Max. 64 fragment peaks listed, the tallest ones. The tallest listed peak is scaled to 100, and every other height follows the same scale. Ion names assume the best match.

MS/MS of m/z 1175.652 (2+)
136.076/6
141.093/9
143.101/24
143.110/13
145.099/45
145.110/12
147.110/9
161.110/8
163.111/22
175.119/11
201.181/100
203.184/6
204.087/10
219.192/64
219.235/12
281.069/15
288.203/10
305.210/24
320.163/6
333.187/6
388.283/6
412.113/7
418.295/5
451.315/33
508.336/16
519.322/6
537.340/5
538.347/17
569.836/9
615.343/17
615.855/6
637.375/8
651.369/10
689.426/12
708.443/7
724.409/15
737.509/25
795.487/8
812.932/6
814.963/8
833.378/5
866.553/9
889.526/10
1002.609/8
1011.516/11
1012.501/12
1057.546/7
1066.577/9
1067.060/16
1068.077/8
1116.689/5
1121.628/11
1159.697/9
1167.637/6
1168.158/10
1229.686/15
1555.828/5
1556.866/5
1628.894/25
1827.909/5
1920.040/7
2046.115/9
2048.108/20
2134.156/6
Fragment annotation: 451.315 (y1), 737.509 (b1), 305.210 (intact tag), 538.347 (y2), 1229.686 (b5), 1121.628 (y7), 866.553 (b2), 795.487 (y5), 708.443 (y4), 136.076 (immonium Y), 812.932 (b8-H2O++), 1555.828 (b7)
Shortlist:
- [iTRAQ8plex]-K[iTRAQ8plex]EFTDYYSGLSK[iTRAQ8plex] (confidence 99%)
Modifications: an iTRAQ 8-plex tag on the N-terminus, an iTRAQ 8-plex tag on K1 and an iTRAQ 8-plex tag on K12 | Formula: C87[13C]21H168N23[15N]3O31 | Calculated mass: 2349.2984 Da | Bond coverage: 7 of 11 | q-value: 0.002 | Precursor neutral mass: 2349.289 Da

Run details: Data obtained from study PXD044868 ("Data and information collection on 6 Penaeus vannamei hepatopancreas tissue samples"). Sample organism: Penaeus vannamei. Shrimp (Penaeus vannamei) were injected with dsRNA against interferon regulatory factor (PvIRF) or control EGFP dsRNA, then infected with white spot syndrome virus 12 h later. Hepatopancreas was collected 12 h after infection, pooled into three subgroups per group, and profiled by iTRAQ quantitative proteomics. The proteins underwent trypsin digestion. MS used: Q Exactive HF.